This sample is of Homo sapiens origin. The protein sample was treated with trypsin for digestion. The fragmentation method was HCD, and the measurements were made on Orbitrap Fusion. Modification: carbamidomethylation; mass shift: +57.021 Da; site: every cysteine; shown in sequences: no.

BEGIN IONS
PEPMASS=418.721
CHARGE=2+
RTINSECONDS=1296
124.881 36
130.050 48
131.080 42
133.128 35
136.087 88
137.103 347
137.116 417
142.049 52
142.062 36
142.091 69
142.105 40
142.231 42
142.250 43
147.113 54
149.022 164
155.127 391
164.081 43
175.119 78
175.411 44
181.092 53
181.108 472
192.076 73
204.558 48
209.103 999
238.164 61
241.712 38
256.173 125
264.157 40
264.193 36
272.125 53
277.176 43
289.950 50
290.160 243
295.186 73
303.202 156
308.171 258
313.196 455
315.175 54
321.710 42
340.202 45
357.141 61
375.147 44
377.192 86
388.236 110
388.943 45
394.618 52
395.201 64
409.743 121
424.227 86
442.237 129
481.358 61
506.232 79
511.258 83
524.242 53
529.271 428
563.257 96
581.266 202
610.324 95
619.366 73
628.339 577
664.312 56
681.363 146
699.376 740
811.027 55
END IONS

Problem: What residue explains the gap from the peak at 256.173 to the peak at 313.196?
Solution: Taking the difference yields 57.023, in agreement with glycine (G), residue mass 57.021.

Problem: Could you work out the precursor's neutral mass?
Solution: Subtract 1.00728 from the m/z and multiply the result by 2: 835.427 Da.

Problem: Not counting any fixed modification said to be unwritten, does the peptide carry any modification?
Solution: Yes, namely a heavy SILAC label on K8.

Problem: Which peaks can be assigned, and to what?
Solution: y1 = 155.127; y2 = 256.173; y3 = 313.196; y4 = 442.237; y5 = 529.271; y6 = 628.339; y7 = 699.376; b2 = 209.103; b3 = 308.171; b4 = 395.201; b5 = 524.242; b6 = 581.266; y1-H2O = 137.116; y2-H2O = 238.164; y3-H2O = 295.186; y4-H2O = 424.227; y5-H2O = 511.258; y6-H2O = 610.324; y7-H2O = 681.363; b3-H2O = 290.160; b4-H2O = 377.192; b5-H2O = 506.232; b6-H2O = 563.257; b7-H2O = 664.312; a2 = 181.108; SEGT internal = 375.147

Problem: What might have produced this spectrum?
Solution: HAVSEGTK[Label:13C(6)15N(2)]
Confidence: 99%

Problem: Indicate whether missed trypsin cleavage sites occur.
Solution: None were missed.

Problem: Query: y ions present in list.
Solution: y1, y2, y3, y4, y5, y6 and y7.

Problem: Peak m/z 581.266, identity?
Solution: The m/z 581.266 peak is b6, meaning the first 6 residues (HAVSEG), charge 1+.